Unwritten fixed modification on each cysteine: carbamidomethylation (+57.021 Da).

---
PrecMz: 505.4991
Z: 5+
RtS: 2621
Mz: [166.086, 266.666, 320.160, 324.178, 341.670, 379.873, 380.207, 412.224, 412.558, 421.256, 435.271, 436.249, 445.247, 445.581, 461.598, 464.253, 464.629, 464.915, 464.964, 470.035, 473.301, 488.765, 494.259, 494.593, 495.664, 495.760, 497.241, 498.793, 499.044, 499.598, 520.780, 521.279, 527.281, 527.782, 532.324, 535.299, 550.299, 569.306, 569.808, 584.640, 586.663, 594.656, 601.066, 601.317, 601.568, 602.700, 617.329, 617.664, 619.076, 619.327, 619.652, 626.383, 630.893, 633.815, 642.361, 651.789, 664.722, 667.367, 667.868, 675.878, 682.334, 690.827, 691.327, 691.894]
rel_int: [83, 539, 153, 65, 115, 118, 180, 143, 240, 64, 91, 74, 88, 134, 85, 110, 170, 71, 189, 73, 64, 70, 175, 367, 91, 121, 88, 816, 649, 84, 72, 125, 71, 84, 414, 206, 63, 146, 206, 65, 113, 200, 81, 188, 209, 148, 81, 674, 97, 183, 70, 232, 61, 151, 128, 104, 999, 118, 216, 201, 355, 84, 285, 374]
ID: MKKLPNKRVVRLDGVAADPLRF (confidence 60%)
Measured neutral mass: 2522.459 Da
Fragment annotation: 166.086 [y1+]; 266.666 [y4++]; 324.178 [y5++]; 435.271 [y3+]; 464.253 [y9-H2O++]; 532.324 [y4+]; 602.700 [b16+++]; 626.383 [b17+++]; 664.722 [b18+++]

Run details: Source organism: Chlamydomonas reinhardtii. Co-fractionation and crosslinking mass spectrometry to discover conserved protein complexes in Chlamydomonas reinhardtii. A native cell extract was separated by size exclusion chromatography. Each fraction was crosslinked with DSSO and digested with trypsin or chymotrypsin, and each digest was run twice. Sample conditions: run type: fraction series; strain: UTEX 90; material: whole-cell native extract; treatment: DSSO crosslinking (0.5 mM, 1 hour); extract: size exclusion chromatography fraction of native extract; fraction: SEC fraction 15. Peptides were produced with chymotrypsin as the protease. How were the spectra acquired? On Orbitrap Fusion Lumos, using CID.